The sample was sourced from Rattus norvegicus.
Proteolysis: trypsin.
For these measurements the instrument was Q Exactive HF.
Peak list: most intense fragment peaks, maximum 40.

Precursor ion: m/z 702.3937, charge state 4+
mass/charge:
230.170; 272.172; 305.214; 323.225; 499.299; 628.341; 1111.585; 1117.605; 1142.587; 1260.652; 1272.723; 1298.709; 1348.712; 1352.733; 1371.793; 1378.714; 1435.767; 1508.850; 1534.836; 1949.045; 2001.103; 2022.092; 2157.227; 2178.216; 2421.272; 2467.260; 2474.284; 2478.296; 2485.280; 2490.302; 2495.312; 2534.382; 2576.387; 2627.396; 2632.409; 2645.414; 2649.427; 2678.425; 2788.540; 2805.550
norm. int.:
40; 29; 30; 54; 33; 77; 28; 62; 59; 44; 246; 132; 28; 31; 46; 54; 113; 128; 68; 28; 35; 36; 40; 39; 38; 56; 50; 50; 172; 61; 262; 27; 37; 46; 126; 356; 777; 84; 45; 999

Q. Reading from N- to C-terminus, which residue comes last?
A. Arginine, R.

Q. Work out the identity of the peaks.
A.
y2 +PR: 272.172
y5 +AGV: 499.299
y6 +E: 628.341
y9 +PK[TMTpro]D: 1272.723
y10 +V: 1371.793
y11 +H: 1508.850
y14 +K[TMTpro]TN[Deamidated]: 2157.227
b6: 1298.709
b7 +H: 1435.767
b8 +V: 1534.836
tag ion: 305.214

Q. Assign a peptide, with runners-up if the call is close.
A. [TMTpro]-ETDK[TMTpro]TN[Deamidated]HVPK[TMTpro]DEAGVPR
Certainty: 0.95

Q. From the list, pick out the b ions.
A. b6, b7 and b8.